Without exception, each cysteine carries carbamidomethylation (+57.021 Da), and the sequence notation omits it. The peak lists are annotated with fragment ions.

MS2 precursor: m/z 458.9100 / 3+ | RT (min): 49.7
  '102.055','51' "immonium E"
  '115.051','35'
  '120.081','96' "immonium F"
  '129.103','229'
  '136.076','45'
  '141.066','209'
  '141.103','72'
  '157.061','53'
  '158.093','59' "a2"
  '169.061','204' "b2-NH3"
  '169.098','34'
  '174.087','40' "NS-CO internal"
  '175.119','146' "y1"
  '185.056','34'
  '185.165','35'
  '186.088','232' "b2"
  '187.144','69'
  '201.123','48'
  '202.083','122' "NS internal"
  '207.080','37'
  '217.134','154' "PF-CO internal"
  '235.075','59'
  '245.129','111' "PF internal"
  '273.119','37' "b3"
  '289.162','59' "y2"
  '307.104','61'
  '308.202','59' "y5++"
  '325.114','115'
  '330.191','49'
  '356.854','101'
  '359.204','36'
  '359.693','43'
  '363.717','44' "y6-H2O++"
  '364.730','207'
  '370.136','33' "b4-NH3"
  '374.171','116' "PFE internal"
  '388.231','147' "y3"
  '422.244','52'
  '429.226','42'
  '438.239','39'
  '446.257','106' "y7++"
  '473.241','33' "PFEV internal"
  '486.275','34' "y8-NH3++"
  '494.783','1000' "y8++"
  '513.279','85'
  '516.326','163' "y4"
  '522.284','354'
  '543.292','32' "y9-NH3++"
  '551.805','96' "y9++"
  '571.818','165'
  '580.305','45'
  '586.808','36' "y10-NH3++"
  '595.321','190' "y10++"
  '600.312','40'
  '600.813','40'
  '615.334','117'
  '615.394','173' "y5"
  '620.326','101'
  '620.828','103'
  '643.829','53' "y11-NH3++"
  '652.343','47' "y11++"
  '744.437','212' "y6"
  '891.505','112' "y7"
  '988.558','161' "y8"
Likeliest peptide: ANSNPFEVKVNR
Conf.: 0.99
Elemental formula: C59H95N19O19 | Theoretical neutral mass: 1373.7052 Da | Precursor mass error: +2.2 ppm | Protein: Nucleolar protein 14 (NOP14, P78316) | Protein's organism: Homo sapiens | Neutral mass: 1373.708 Da

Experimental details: Species of origin: Homo sapiens. Experimental condition: strain: K562; material: nuclear fraction; extract: total protein; method: nanoLC-MS/MS Q Exactive Plus, data-dependent. The proteins were cleaved with trypsin. The data were collected using HCD fragmentation.